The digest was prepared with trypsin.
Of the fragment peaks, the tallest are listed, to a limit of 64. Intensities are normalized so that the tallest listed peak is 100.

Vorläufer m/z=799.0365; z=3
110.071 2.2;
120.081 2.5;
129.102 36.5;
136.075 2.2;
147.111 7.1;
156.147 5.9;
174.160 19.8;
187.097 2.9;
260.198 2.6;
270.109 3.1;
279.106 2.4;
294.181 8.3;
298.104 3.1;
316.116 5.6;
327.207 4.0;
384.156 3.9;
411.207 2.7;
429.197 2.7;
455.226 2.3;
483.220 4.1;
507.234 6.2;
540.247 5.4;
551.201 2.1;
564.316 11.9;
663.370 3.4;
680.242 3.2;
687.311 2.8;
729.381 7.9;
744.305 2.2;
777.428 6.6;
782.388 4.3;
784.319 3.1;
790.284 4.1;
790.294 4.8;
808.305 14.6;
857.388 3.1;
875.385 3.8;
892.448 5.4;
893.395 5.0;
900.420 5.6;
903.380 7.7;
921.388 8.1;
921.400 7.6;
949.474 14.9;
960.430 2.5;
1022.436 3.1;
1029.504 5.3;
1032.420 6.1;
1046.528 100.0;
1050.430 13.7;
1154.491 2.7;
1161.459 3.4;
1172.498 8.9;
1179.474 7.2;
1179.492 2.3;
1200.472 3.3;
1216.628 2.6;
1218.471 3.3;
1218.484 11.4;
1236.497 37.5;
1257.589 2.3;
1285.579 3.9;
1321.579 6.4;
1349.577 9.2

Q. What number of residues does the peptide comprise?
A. 21 residues in total.

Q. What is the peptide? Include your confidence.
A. EM[+15.9949]HHEQLEEGLPGDNVGFNVK, probability 98%

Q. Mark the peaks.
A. 147.111 [y1]; 564.316 [y5]; 777.428 [y7]; 892.448 [y8]; 949.474 [y9]; 1046.528 [y10]; 1216.628 [y12]; 551.201 [b4]; 680.242 [b5]; 808.305 [b6]; 921.388 [b7]; 1050.430 [b8]; 1179.474 [b9]; 1236.497 [b10]; 1349.577 [b11]; 129.102 [y1-H2O]; 1029.504 [y10-NH3]; 744.305 [b6-CH4SO]; 790.294 [b6-H2O]; 857.388 [b7-CH4SO]; 903.380 [b7-H2O]; 1032.420 [b8-H2O]; 1161.459 [b9-H2O]; 1172.498 [b10-CH4SO]; 1218.484 [b10-H2O]; 1285.579 [b11-CH4SO]; 893.395 [a7]; 1022.436 [a8]; 1321.579 [a11]; 270.109 [int(PGD)]; 298.104 [int(EEG-H2O)]; 316.116 [int(EEG)]; 429.197 [int(LEEG)]; 483.220 [int(PGDNV)]; 110.071 [imm. H]; 120.081 [imm. F]

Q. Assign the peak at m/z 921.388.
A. Ion: b7. m/z: 921.388. Corresponds to the first 7 residues (EMHHEQL), charge 1+.

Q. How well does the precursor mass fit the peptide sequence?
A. theoretical_mz=799.0376; error=-1.4 ppm.

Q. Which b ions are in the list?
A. b4, b5, b6, b7, b8, b9, b10 and b11.